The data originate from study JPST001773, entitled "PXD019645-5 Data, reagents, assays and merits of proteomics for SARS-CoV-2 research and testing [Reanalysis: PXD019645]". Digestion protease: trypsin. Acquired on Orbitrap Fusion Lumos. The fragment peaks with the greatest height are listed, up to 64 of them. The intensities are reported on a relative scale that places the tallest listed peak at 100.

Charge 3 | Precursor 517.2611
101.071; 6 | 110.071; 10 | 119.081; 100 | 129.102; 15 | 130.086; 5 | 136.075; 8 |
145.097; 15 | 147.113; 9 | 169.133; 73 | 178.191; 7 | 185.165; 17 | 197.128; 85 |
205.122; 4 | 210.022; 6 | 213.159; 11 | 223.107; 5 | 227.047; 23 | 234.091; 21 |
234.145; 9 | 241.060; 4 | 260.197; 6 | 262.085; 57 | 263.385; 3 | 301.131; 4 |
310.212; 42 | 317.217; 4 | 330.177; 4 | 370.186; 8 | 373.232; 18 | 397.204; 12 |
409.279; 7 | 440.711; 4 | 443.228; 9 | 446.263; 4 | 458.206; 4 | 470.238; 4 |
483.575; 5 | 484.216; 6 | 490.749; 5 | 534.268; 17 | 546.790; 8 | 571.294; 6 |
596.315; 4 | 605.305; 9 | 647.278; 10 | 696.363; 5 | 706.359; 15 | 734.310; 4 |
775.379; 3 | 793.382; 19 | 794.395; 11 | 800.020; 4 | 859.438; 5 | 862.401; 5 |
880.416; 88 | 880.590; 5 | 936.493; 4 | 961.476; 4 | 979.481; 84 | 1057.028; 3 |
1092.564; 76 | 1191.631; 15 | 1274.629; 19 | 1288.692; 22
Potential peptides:
1. TC(+57.02)PVIVSSTAHYSK, probability 99%
PTMs: carbamidomethylation on C2
Chemical formula: C67H108N18O22S
Calculated mass: 1548.7606 Da
Matched intensity: 71%
Backbone bonds with an ion: 13 of 13
Precursor neutral mass: 1548.761 Da
Identified fragments:
| m/z | ion |
|---|---|
| 147.113 | y1 |
| 234.145 | y2 |
| 397.204 | y3 |
| 534.268 | y4 |
| 605.305 | y5 |
| 706.359 | y6 |
| 793.382 | y7 |
| 880.416 | y8 |
| 440.711 | y8++ |
| 979.481 | y9 |
| 1092.564 | y10 |
| 546.790 | y10++ |
| 1191.631 | y11 |
| 596.315 | y11++ |
| 1288.692 | y12 |
| 483.575 | y13+++ |
| 262.085 | b2 |
| 458.206 | b4 |
| 571.294 | b5 |
| 129.102 | y1-H2O |
| 130.086 | y1-NH3 |
| 775.379 | y7-H2O |
| 862.401 | y8-H2O |
| 961.476 | y9-H2O |
| 234.091 | a2 |
| 169.133 | int. PV-CO |
| 185.165 | int. VI-CO |
| 197.128 | int. PV |
| 213.159 | int. VI |
| 301.131 | int. HY |
| 310.212 | int. PVI |
| 409.279 | int. PVIV |
| 110.071 | immonium H |
| 136.075 | immonium Y |